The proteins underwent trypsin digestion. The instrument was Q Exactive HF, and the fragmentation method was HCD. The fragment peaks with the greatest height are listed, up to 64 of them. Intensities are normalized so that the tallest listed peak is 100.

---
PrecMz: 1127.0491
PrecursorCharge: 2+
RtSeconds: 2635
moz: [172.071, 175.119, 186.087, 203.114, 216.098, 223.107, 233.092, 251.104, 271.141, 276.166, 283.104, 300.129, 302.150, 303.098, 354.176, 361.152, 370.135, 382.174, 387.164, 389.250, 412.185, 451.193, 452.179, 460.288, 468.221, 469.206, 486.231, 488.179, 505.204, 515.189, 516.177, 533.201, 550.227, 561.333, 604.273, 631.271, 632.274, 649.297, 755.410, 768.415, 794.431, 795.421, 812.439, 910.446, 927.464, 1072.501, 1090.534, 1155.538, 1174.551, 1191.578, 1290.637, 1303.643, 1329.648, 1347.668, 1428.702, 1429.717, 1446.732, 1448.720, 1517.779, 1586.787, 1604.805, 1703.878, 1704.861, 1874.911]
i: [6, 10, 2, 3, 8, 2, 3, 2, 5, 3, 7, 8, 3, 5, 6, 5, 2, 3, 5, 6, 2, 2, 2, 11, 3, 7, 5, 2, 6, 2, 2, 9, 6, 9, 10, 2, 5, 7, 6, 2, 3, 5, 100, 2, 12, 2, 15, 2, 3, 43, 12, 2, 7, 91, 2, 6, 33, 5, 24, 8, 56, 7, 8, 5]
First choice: YSQGNVSAVGVTYDGH(+57.02)TALTR
Estimated confidence: fairly high, 90%
PTMs: carbamidomethylation on H16
Formula: C96H149N29O34
Intensity explained: 85%
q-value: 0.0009
Measured neutral mass: 2252.084 Da
Stretches of unproven order: Y1-S2, G4-N5
Fragment annotation:
812.439  y7
1347.668  y12
1604.805  y15
1191.578  y10
1446.732  y13
1517.779  y14
1090.534  y9
1290.637  y11
927.464  y8
460.288  y4
175.119  y1
533.201  b5-NH3
561.333  y5
300.129  QGN internal
1586.787  y15-H2O
216.098  SQ internal
1329.648  y12-H2O
649.297  b6
1703.878  y16
755.410  y6
550.227  b5
172.071  GN internal
389.250  y3
1429.717  y13-NH3
1874.911  y18
795.421  y7-NH3
632.274  b6-NH3
361.152  b3-H2O
387.164  SQGN internal
271.141  GNV internal
1174.551  y10-NH3
794.431  y7-H2O
276.166  y2
233.092  b2-H2O
251.104  b2
223.107  a2
186.087  QG internal
910.446  y8-NH3